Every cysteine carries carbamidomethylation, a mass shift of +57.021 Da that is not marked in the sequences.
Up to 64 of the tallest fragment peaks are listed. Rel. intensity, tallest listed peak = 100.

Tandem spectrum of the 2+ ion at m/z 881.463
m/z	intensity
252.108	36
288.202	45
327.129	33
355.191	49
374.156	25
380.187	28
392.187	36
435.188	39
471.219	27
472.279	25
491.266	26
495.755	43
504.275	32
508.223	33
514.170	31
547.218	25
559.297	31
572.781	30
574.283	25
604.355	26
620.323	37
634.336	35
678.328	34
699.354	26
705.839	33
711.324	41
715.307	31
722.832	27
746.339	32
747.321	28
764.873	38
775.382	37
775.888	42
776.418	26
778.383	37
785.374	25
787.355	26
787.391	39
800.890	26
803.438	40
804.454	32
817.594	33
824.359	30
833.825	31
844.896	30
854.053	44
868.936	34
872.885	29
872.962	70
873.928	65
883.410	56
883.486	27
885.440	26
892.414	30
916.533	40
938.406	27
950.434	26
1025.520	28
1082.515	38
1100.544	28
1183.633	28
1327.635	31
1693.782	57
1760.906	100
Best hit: VISTADQMLQATSQLR
How sure: probable
Mods: none; Calculated mass: 1760.9091 Da; Share of listed intensity explained: 13%; Backbone bonds with an ion: 5 of 15; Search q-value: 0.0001; From protein: Flagellar basal-body rod protein FlgG (flgG, Q06172); Location: 246-261; Neutral mass: 1760.911 Da; Order not fixed by the main ion series: V1-I2, S3-A5, D6-M8, Q10-Q14, L15-R16
Interpreted peaks: 288.202 -> y2, 472.279 -> b5, 775.382 -> y14^2, 775.888 -> y14^2 13C, 803.438 -> y7, 872.962 -> parent-NH3^2, 916.533 -> y8

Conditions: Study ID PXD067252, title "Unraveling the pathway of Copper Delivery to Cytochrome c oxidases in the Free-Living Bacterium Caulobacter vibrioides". The sample is from Caulobacter vibrioides NA1000. The sample: strain: NA1000; material: whole cells. Digestion was done with trypsin. Instrument = timsTOF Pro.